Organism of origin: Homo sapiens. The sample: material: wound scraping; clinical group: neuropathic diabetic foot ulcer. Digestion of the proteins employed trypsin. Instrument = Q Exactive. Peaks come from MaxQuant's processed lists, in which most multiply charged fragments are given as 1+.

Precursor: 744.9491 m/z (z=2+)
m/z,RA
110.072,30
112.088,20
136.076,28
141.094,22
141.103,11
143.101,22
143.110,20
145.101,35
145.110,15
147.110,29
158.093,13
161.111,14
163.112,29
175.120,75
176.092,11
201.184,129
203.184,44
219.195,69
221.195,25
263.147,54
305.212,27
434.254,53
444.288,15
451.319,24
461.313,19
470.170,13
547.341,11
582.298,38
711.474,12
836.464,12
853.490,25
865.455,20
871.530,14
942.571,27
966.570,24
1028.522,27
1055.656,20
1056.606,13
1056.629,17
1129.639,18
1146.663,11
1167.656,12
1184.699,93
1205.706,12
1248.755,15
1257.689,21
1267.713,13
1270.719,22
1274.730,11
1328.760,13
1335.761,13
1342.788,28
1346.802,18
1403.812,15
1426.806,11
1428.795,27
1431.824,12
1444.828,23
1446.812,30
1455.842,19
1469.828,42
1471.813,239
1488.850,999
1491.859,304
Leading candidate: (+304.21)-EIATYRK(+304.21)
Confidence: 0.50
Competing matches: none close
Neutral mass: 1487.884 Da
Fragment matches: y1 +K(+304.21) = 451.319; y4 +TYR = 871.530; y5 +A = 942.571; y6 +I = 1055.656; b1 +(+304.21)-E = 434.254; b2 +I = 547.341; immonium R-17 = 112.088; immonium Y = 136.076; cleaved tag = 305.212